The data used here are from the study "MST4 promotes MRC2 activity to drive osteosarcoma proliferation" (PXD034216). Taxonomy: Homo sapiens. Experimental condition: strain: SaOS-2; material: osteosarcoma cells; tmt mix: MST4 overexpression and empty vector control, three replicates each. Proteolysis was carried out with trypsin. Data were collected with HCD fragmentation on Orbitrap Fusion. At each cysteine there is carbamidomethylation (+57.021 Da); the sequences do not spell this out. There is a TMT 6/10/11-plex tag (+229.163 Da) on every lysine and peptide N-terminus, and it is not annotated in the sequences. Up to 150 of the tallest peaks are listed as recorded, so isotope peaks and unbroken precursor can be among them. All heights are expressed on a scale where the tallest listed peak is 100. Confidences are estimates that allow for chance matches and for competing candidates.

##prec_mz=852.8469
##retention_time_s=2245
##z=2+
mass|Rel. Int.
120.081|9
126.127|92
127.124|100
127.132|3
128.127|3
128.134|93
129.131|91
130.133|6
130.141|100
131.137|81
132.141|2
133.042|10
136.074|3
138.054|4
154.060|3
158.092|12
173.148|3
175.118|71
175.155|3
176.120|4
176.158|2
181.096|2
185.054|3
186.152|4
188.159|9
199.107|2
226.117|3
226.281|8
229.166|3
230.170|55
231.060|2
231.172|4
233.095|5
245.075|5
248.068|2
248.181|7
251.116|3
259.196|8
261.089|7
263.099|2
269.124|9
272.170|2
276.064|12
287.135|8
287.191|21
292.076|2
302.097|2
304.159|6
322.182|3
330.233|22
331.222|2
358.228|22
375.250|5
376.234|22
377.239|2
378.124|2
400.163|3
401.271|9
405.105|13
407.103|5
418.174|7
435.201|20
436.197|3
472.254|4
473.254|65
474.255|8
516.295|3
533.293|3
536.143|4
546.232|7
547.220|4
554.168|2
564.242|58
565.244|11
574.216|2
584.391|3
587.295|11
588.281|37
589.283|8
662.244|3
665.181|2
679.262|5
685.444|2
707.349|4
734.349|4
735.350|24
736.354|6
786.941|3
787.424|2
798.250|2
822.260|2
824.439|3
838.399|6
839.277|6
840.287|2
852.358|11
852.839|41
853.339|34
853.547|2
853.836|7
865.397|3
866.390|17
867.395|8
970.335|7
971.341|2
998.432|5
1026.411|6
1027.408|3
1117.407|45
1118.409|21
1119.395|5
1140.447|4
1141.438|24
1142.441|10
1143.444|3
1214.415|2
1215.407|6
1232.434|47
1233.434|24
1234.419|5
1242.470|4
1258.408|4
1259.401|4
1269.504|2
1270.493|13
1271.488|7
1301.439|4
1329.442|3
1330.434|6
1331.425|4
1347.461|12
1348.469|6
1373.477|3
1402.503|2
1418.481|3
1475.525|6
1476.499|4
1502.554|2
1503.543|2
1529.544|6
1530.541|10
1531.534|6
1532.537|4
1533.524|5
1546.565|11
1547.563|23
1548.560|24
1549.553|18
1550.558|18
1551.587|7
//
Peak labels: 175.118 y1 +R, 304.159 y2 +E, 435.201 y3 +M, 564.242 y4 +E, 679.262 y5 +D, 970.335 y7 +MC, 1117.407 y8 +F, 1232.434 y9 +D, 1347.461 y10 +N(deam), 287.191 b1 +G, 358.228 b2 +A, 473.254 b3 +N(deam), 588.281 b4 +D, 735.350 b5 +F, 866.390 b6 +M, 1026.411 b7 +C, 1141.438 b8 +D, 1270.493 b9 +E, 158.092 y1-NH3, 287.135 y2-NH3, 418.174 y3-NH3, 546.232 y4-H2O, 547.220 y4-NH3, 662.244 y5-NH3, 1214.415 y9-H2O, 1215.407 y9-NH3, 1329.442 y10-H2O, 1330.434 y10-NH3, 259.196 a1, 330.233 a2, 707.349 a5, 838.399 a6, 852.839 prec^2, 231.060 internal N(deam)D, 233.095 internal EM-CO, 245.075 internal DE, 248.068 internal CD-CO, 261.089 internal EM, 276.064 internal CD, 292.076 internal MC, 302.097 internal AN(deam)D, 405.105 internal CDE, 407.103 internal MCD, 536.143 internal MCDE, 554.168 internal DFMC, 120.081 imm(F), 133.042 imm(C(cam)), 230.170 whole tag, 126.127 reporter, 127.124 reporter, 127.132 reporter, 128.127 reporter, 128.134 reporter, 129.131 reporter, 130.133 reporter, 130.141 reporter, 131.137 reporter, 132.141 reporter 13C, 176.120 y1 13C, 231.172 whole tag 13C, 474.255 b3 13C, 565.244 y4 13C, 589.283 b4 13C, 736.354 b5 13C, 853.339 prec^2 13C, 853.836 prec^2 13C2, 867.395 b6 13C, 971.341 y7 13C, 1027.408 b7 13C, 1118.409 y8 13C, 1142.441 b8 13C, 1143.444 b8 13C2, 1233.434 y9 13C, 1271.488 b9 13C, 1348.469 y10 13C
Candidate sequences:
- GAN(deam)DFMCDEMER (99%)
Molecular formula: C65[13C]4H106N17[15N]O26S3; Theoretical neutral mass: 1703.6792 Da; Backbone bonds with an ion: 11 of 11; From protein: T-complex protein 1 subunit alpha (TCP1, P17987); Species: Homo sapiens; Order not shown by the fragments: none